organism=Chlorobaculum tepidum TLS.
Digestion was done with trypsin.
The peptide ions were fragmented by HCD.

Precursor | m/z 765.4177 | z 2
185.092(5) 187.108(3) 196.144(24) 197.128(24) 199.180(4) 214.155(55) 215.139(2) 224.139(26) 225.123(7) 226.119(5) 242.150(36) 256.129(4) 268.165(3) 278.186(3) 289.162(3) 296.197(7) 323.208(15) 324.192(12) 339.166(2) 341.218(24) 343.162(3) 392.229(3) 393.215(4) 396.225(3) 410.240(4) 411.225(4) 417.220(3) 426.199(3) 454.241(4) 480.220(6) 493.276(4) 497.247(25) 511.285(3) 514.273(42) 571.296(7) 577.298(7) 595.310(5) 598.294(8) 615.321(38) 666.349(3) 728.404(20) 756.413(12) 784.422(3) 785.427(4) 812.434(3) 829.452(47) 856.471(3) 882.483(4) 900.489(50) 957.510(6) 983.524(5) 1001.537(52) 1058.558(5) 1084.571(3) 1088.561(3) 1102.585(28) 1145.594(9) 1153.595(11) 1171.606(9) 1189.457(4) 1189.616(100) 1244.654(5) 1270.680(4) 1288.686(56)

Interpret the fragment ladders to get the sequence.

Precursor m/z = 765.4177, charge = 2+, neutral mass = 1528.821 Da.

Reading from the C-terminal end, the y series starts at water plus a proton (19.018):
y2 289.162: +270.144 = a gap that fits N + R (order open)
y3 417.220: +128.058 = Q
y4 514.273: +97.053 = P
y5 615.321: +101.048 = T
y6 728.404: +113.083 = L/I
y7 829.452: +101.048 = T
y8 900.489: +71.037 = A
y9 1001.537: +101.048 = T
y10 1102.585: +101.048 = T
y11 1189.616: +87.031 = S
y12 1288.686: +99.070 = V
Last y ion to MH+: 241.14 = a gap that fits L/I + Q (order open)

The b series goes from the N-terminus, and its starting value is a proton (1.007):
b2 242.150: +241.143 = a gap that fits L/I + Q (order open)
b3 341.218: +99.068 = V

Together the steps give [241.143]VSTTATLTPQ[270.144], with each open stretch written as its mass. Any L could be I.

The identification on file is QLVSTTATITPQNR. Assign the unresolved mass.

241.143: QL, 241.143 by calculation
270.144: NR, 270.144 by calculation
Total: 1528.821 Da calculated, 1528.821 Da from the precursor.

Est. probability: 0.99
Assigned peaks:
| m/z | ion |
|---|---|
| 1189.616 | y11 |
| 1288.686 | y12 |
| 214.155 | a2 |
| 1001.537 | y9 |
| 900.489 | y8 |
| 829.452 | y7 |
| 514.273 | y4 |
| 615.321 | y5 |
| 242.150 | b2 |
| 1102.585 | y10 |
| 224.139 | b2-H2O |
| 497.247 | y4-NH3 |
| 341.218 | b3 |
| 197.128 | int(TI-H2O) |
| 728.404 | y6 |
| 323.208 | b3-H2O |
| 324.192 | b3-NH3 |
| 756.413 | prec-H2O^2 |
| 1171.606 | y11-H2O |
| 598.294 | y5-NH3 |
| 225.123 | b2-NH3 |
| 595.310 | y11^2 |
| 226.119 | int(PQ) |
| 983.524 | y9-H2O |
| 411.225 | b4-NH3 |
| 1270.680 | y12-H2O |
| 410.240 | b4-H2O |
| 882.483 | y8-H2O |
| 1084.571 | y10-H2O |
| 187.108 | int(VS) |
| 289.162 | y2 |
| 784.422 | b8-H2O |
| 417.220 | y3 |
| 511.285 | b5-H2O |
| 215.139 | int(TI) |